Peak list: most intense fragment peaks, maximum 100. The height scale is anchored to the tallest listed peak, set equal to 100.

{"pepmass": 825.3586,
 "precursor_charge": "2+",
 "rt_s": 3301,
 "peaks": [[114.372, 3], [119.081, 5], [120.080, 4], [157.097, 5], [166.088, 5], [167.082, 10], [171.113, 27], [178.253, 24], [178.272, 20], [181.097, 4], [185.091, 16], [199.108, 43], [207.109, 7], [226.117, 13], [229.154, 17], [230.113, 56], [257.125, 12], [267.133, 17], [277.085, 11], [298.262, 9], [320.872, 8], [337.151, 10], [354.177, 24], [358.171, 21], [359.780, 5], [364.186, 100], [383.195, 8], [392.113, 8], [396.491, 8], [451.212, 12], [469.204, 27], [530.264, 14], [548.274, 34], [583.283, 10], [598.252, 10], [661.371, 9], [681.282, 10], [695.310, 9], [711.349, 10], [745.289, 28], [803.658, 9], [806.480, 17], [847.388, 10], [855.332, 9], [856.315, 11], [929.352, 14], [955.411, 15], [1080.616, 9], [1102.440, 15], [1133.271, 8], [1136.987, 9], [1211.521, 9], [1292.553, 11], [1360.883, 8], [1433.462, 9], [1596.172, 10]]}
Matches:
1) TQQPQQDEM(+15.99)PSPTF: 0.99
Mods: oxidation on M9
Precursor mass error: -0.8 ppm
Backbone bonds with an ion: 10 of 13
Source protein: Apolipoprotein C-II (APOC2, P02655)
Measured neutral mass: 1648.703 Da
Annotated peaks: imm. F (120.080) | y1 (166.088) | b2 (230.113) | y2 (267.133) | internal QQP (354.177) | b3 (358.171) | y3 (364.186) | internal PSPT (383.195) | internal DEM(+15.99) (392.113) | y4 (451.212) | internal PQQD (469.204) | y5-18 (530.264) | y5 (548.274) | b5 (583.283) | y6 (695.310) | b6 (711.349) | b8 (955.411) | b9 (1102.440) | y11 (1292.553)

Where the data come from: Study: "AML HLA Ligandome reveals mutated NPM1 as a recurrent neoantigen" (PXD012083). Source organism: Homo sapiens. Sample details: clinical group: acute myeloid leukemia; extract: HLA-bound peptides (immunoprecipitation). The samples were not digested with a protease. Fragmentation | HCD.